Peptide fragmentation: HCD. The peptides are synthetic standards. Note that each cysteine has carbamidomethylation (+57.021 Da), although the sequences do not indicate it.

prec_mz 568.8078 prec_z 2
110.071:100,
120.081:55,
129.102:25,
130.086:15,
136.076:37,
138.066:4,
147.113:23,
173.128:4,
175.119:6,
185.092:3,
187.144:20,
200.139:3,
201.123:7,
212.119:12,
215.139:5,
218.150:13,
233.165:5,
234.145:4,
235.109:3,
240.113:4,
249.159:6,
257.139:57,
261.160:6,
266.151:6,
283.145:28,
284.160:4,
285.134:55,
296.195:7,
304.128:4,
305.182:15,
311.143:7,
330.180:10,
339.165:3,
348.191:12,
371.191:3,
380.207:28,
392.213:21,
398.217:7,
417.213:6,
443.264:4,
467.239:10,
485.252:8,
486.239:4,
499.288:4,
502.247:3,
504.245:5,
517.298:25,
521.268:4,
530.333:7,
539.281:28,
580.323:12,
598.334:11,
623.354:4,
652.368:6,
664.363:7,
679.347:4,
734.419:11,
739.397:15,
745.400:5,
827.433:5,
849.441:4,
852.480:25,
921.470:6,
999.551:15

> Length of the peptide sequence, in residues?
The peptide has 10 residues.

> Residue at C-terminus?
Lysine, symbol K.

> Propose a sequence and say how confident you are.
HFLSIFSSAK
Conf.: 0.99

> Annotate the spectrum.
| m/z | ion |
|---|---|
| 110.071 | Imm-H |
| 257.139 | a2+ |
| 285.134 | b2+ |
| 120.081 | Imm-F |
| 539.281 | y5+ |
| 380.207 | b3-H2O+ |
| 129.102 | y1-H2O+ |
| 852.480 | y8+ |
| 147.113 | y1+ |
| 392.213 | y4+ |
| 130.086 | y1-NH3+ |
| 305.182 | y3+ |
| 739.397 | y7+ |
| 999.551 | y9+ |
| 218.150 | y2+ |
| 580.323 | b5-H2O+ |
| 348.191 | FLS internal |
| 598.334 | b5+ |
| 467.239 | b4-H2O+ |
| 330.180 | FLS-H2O internal |
| 485.252 | b4+ |
| 201.123 | y2-NH3+ |
| 398.217 | b3+ |
| 652.368 | y6+ |
| 261.160 | FL internal |
| 233.165 | FL-CO internal |
| 745.400 | b6+ |
| 521.268 | y5-H2O+ |
| 200.139 | y2-H2O+ |
| 235.109 | FS internal |

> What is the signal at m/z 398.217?
That peak, m/z 398.217, is b3+: the first 3 residues (HFL), charge 1+.

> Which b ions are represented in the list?
b2, b3, b4, b5 and b6.